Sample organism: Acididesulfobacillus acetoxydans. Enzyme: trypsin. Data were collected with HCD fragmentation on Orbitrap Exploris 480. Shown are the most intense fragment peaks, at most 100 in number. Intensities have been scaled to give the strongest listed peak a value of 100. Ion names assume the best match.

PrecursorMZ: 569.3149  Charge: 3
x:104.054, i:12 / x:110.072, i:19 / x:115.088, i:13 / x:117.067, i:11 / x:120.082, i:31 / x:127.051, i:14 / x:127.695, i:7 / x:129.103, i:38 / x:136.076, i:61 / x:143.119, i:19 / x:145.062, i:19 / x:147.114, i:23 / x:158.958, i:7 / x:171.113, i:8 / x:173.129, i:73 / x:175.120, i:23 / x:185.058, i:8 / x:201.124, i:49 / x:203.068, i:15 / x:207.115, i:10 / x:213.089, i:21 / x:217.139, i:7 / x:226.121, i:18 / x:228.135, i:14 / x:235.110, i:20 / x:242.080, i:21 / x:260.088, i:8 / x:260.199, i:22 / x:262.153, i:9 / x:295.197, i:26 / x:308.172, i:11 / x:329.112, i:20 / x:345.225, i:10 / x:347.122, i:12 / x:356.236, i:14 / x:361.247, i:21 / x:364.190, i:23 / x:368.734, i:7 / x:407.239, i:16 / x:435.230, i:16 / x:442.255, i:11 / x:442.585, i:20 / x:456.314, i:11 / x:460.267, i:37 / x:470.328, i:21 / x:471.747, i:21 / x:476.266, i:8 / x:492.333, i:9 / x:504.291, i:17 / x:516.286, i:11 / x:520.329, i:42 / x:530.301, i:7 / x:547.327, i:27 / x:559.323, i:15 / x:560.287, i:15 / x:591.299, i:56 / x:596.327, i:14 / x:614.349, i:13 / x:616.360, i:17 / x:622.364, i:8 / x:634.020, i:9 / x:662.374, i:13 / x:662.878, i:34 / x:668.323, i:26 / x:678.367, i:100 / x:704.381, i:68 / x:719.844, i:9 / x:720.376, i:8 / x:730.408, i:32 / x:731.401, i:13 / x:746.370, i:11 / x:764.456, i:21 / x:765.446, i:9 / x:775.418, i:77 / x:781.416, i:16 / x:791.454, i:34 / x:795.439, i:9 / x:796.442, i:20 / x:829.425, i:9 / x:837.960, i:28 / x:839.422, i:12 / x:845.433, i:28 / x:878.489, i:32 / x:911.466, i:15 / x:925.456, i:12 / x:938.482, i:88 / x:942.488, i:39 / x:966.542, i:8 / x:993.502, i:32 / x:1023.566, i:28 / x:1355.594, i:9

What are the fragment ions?
175.12 [y1], 460.27 [y3], 616.36 [y5], 730.41 [y6], 845.43 [y7], 942.49 [y8], 471.75 [y8++], 407.24 [b4], 520.33 [b5], 764.46 [b7], 925.46 [y8-NH3], 492.33 [a5], 110.07 [imm(H)], 120.08 [imm(F)]

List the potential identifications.
LVHGIPFPDNGVWVR [secure]
Further peaks fit a co-eluting peptide: GSDSIMWTLK/2 at m/z 569.29, with 145.06 [b2], 147.11 [y1], 260.09 [b3], 260.20 [y2], 347.12 [b4], 361.25 [y3], 547.33 [y4], 678.37 [y5], 791.45 [y6], 878.49 [y7]